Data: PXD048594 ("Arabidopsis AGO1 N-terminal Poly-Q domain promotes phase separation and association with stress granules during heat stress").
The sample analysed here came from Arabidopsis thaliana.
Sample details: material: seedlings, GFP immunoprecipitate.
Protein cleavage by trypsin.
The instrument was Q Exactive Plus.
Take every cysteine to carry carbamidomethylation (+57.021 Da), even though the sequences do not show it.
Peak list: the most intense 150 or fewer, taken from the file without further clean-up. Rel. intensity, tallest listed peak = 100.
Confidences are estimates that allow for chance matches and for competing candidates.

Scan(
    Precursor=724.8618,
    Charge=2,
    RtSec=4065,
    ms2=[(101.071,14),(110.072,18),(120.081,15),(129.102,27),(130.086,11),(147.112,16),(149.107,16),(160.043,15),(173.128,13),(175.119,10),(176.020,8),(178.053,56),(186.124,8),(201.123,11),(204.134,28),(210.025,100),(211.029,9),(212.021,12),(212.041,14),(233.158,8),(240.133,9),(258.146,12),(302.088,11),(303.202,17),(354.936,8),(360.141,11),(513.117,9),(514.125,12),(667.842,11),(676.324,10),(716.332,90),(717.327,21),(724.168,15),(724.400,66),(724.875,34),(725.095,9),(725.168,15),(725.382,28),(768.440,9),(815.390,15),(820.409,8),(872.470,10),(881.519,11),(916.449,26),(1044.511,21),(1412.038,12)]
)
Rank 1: ISGFQTVPSNNER (99%)
Mods: none; Error: +2.4 ppm; Explained intensity: 26%; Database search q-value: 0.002; Precursor neutral mass: 1447.709 Da; Stretches of unproven order: I1-S2, P8-E12
Peak assignments: 175.12 [y1+], 716.33 [y6+], 815.39 [y7+], 916.45 [y8+], 1044.51 [y9+], 201.12 [b2+], 258.15 [b3+], 240.13 [b3-H2O+], 173.13 [a2+], 101.07 [immonium Q], 120.08 [immonium F]